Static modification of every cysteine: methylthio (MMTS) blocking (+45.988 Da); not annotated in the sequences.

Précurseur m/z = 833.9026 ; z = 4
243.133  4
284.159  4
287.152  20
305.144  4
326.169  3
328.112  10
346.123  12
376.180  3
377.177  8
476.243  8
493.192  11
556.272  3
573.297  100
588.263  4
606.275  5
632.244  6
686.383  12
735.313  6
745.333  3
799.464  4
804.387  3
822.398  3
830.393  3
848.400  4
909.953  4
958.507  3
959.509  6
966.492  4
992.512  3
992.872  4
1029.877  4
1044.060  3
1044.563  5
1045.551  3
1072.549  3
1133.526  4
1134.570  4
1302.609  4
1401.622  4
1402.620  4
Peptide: DTEFIELYENFLSTTVKDDGSELLPVSDR
Chance of being right: 0.90
Modifications: none
Theoretical neutral mass: 3331.5984 Da
Explained intensity: 79%
Protein: ATP-dependent 6-phosphofructokinase subunit alpha (PFK1, P16861)
Location: 565-593
Organism: Saccharomyces cerevisiae
Peak labels:
243.133  4 (internal IE)
284.159  4 (internal PVS)
287.152  20 (y5 2+)
305.144  4 (?)
326.169  3 (?)
328.112  10 (b3-H2O)
346.123  12 (b3)
376.180  3 (?)
377.177  8 (y3)
476.243  8 (y4)
493.192  11 (b4)
556.272  3 (y5-NH3)
573.297  100 (y5)
588.263  4 (b5-H2O)
606.275  5 (b5)
632.244  6 (?)
686.383  12 (y6)
735.313  6 (b6)
745.333  3 (?)
799.464  4 (y7)
804.387  3 (?)
822.398  3 (?)
830.393  3 (b7-H2O)
848.400  4 (b7)
909.953  4 (y17 2+)
958.507  3 (?)
959.509  6 (?)
966.492  4 (y18 2+)
992.512  3 (?)
992.872  4 (?)
1029.877  4 (?)
1044.060  3 (?)
1044.563  5 (?)
1045.551  3 (?)
1072.549  3 (y10)
1133.526  4 (?)
1134.570  4 (?)
1302.609  4 (y12)
1401.622  4 (b11)
1402.620  4 (b11 M+1)

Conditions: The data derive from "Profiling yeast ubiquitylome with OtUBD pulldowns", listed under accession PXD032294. Sample species: Saccharomyces cerevisiae. Experimental condition: material: whole cell lysate, affinity pulldown eluate; medium: YPD; time: mid-exponential phase. The peptides come from proteins digested with trypsin. Spectra from Q Exactive.